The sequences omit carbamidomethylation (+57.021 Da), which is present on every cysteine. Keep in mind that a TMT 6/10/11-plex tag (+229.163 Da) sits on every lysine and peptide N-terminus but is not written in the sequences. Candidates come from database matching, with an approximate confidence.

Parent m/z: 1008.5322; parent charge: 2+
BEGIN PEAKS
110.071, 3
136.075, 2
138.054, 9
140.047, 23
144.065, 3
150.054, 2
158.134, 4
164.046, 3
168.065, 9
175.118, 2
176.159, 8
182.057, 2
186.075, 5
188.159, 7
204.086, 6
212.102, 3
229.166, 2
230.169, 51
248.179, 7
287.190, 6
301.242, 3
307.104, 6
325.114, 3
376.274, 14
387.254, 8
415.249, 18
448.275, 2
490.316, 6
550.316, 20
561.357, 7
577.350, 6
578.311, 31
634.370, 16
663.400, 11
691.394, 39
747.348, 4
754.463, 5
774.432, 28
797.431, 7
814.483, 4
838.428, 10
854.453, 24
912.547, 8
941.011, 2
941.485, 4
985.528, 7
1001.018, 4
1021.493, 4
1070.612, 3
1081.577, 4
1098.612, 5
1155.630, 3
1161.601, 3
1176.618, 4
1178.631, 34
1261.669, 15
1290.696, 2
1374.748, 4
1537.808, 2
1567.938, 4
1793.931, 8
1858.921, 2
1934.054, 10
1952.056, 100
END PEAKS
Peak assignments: imm(Y) at 136.075; intact tag at 230.169; b1+ at 287.190; y1+ at 376.274; a2+ at 387.254; b2+ at 415.249; y2+ at 490.316; a3+ at 550.316; y3+ at 577.350; b3+ at 578.311; y4+ at 634.370; a4+ at 663.400; b4+ at 691.394; b5-CH4SO+ at 774.432; y5+ at 797.431; b5+ at 838.428; y6+ at 854.453; b7-CH4SO+ at 985.528; y8+ at 1081.577; b8-CH4SO+ at 1098.612; b9-CH4SO+ at 1155.630; y9-NH3+ at 1161.601; y9+ at 1178.631; y10-CH4SO+ at 1261.669; y11-CH4SO+ at 1374.748; y12-CH4SO+ at 1537.808
Interpretation: GQYLM[+15.9949]PNIGYGSNK, 99%
Modified residues: oxidation on M5
Chemical formula: C84[13C]8H144N20[15N]2O26S
Calculated mass: 2015.0552 Da
Precursor error: -2.7 ppm
Bonds covered: 12 of 13
Protein's organism: Nematostella vectensis
Measured neutral mass: 2015.050 Da

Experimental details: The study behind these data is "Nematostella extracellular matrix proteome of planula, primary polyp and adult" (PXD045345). The sample was taken from Nematostella vectensis. Conditions of this sample: material: decellularized mesoglea (extracellular matrix). Digestion: trypsin. Run on Q Exactive.